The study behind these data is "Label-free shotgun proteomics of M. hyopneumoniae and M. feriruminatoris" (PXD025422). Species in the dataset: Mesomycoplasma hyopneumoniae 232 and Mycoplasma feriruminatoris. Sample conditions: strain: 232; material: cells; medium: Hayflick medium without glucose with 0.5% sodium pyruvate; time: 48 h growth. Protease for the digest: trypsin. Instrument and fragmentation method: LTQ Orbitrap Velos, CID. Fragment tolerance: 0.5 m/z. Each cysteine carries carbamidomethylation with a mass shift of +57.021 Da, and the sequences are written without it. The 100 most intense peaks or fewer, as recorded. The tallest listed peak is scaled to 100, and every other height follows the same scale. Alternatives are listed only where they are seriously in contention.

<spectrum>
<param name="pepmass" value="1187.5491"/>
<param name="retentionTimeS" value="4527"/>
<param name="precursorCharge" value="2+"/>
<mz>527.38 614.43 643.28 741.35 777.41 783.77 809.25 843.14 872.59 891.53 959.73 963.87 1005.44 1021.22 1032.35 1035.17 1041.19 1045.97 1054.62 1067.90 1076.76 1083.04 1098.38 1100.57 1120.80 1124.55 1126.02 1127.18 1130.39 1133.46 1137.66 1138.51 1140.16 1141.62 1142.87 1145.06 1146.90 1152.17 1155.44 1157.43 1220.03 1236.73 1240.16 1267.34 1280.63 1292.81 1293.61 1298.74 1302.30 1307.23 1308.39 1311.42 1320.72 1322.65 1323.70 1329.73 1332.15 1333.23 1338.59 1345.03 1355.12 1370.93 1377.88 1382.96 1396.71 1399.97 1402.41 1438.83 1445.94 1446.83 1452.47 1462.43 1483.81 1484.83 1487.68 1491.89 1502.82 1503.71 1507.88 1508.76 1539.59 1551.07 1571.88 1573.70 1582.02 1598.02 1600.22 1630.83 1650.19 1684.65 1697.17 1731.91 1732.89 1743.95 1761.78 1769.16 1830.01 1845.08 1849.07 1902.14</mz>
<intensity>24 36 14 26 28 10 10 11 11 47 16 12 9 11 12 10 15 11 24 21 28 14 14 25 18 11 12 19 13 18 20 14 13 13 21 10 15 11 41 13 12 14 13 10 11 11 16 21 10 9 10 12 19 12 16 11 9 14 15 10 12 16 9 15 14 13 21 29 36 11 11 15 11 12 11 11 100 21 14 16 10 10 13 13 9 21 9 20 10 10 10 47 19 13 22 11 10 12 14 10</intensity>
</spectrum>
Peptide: MVVAEITQGM[Oxidation]DEYNYSGPVVR, 90%
Mods: oxidation on M10 | Molecular formula: C102H160N26O35S2 | Mass error: -6.1 ppm | Matched intensity: 33% | Bond coverage: 11 of 20 | Taxon: Mesomycoplasma hyopneumoniae | Precursor neutral mass: 2373.084 Da | Order not shown by the fragments: M1-E5, D11-E12, G17-R21
Annotated peaks: 527.38 (y5), 614.43 (y6), 777.41 (y7), 891.53 (y8), 1054.62 (y9), 1298.74 (y11), 1445.94 (y12), 1502.82 (y13), 1630.83 (y14), 1731.91 (y15), 1845.08 (y16), 643.28 (b6), 872.59 (b8), 1076.76 (b10), 1320.72 (b12), 1483.81 (b13), 1743.95 (b15-NH3), 1446.83 (y12 M+1), 1503.71 (y13 M+1), 1732.89 (y15 M+1)